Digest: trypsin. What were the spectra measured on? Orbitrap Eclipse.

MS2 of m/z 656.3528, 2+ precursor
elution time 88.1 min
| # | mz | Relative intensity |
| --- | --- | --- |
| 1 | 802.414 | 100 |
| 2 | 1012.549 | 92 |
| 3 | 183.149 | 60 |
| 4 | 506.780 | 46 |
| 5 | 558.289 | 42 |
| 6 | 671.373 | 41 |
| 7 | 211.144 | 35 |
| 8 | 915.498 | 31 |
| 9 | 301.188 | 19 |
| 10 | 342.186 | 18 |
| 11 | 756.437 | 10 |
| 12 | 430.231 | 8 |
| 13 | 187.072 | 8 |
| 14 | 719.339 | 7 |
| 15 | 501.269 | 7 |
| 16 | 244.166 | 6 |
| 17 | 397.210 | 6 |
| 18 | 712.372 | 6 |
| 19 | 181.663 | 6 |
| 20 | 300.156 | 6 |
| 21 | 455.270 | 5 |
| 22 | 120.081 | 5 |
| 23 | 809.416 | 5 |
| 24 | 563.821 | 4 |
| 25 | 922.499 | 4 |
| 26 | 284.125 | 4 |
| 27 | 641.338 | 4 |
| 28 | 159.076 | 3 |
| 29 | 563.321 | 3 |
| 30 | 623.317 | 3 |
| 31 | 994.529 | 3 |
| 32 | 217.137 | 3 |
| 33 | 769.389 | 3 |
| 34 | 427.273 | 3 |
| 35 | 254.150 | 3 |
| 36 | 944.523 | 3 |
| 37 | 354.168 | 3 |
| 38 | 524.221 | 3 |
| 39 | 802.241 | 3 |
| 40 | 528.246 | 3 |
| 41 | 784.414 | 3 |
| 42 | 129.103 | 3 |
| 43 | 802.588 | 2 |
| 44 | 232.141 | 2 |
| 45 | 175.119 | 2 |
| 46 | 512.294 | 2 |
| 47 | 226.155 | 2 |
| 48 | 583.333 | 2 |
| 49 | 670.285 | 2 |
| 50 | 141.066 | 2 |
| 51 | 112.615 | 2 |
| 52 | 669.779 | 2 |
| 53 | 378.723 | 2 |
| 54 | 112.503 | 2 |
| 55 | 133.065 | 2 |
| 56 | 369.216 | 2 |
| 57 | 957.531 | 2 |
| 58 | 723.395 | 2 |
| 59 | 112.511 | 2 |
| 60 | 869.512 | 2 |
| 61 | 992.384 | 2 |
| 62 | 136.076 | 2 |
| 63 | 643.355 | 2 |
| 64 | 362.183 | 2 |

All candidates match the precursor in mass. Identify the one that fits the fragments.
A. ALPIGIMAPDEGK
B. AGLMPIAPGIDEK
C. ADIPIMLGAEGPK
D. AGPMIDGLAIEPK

C, namely ADIPIMLGAEGPK. Compare the matched b and y ions: 0 for A, 1 for B, 15 for C and 1 for D.

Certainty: 0.99
Assignments: {"802.41": "y8", "1012.55": "y10", "183.15": "IP-CO internal", "506.78": "y10^2", "558.29": "y6", "671.37": "y7", "211.14": "IP internal", "915.50": "y9", "301.19": "y3", "342.19": "PIM internal", "430.23": "y4", "187.07": "b2", "501.27": "y5", "244.17": "y2", "397.21": "b4", "300.16": "b3", "455.27": "IPIM internal", "563.82": "y11^2+i", "284.13": "EGP internal", "641.34": "b6", "159.08": "a2", "563.32": "y11^2", "129.10": "y1-H2O", "512.29": "PIMLG internal", "226.16": "y2-H2O", "369.22": "a4"}